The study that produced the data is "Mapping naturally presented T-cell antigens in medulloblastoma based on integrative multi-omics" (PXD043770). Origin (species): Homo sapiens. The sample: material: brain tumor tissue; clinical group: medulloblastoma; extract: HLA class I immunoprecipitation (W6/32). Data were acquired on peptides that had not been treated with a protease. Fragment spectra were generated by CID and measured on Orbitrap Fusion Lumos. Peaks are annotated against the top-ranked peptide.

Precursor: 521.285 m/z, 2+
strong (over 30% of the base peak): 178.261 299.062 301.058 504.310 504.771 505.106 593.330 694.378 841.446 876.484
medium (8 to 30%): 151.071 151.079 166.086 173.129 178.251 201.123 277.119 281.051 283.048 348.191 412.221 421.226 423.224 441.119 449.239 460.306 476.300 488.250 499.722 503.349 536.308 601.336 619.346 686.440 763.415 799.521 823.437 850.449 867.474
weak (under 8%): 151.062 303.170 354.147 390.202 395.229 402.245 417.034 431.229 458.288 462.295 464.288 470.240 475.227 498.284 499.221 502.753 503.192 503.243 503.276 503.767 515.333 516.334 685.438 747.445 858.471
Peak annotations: 166.086 y1, 423.224 y3, 536.308 y4, 593.330 y5, 694.378 y6, 841.446 y7, 421.226 y7(2+), 201.123 b2, 348.191 b3, 449.239 b4, 619.346 b6, 747.445 b7, 876.484 b8, 277.119 y2-H2O, 823.437 y7-H2O, 412.221 y7-H2O(2+), 431.229 b4-H2O, 488.250 b5-H2O, 601.336 b6-H2O, 858.471 b8-H2O, 173.129 a2
Rank 1: SIFTGIKEF, probability 99%
Modifications: none | Formula: C50H76N10O14 | Calculated mass: 1040.5542 Da | Matched intensity: 42% | Bonds covered: 7 of 8 | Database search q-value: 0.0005 | Species: Homo sapiens